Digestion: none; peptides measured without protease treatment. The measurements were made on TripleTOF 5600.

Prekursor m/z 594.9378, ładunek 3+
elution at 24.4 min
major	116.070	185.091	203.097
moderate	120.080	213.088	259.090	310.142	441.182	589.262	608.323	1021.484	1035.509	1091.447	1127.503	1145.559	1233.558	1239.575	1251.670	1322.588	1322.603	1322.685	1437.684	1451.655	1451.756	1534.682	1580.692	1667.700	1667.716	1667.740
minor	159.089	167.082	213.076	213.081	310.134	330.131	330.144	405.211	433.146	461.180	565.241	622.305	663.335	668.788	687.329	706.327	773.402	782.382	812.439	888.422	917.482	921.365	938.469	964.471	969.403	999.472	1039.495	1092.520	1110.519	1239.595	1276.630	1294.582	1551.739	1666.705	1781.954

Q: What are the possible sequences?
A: DPPMTKAFFDTAEESP
P(correct): 99%

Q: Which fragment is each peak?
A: y1 116.070, F immonium 120.080, a2 185.091, y2 203.097, b2 213.088, int. EE 259.090, b3 310.142, int. AEE 330.131, int. PMT 330.144, b4 441.182, y4 461.180, parent-NH3+++ 589.262, b8 888.422, b9 1035.509, b11-H2O 1233.558, b12 1322.603, b13 1451.655, b14 1580.692, b15 1667.716, y15 1667.740

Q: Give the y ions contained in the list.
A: y1, y2, y4 and y15.

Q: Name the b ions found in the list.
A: b2, b3, b4, b8, b9, b12, b13, b14 and b15.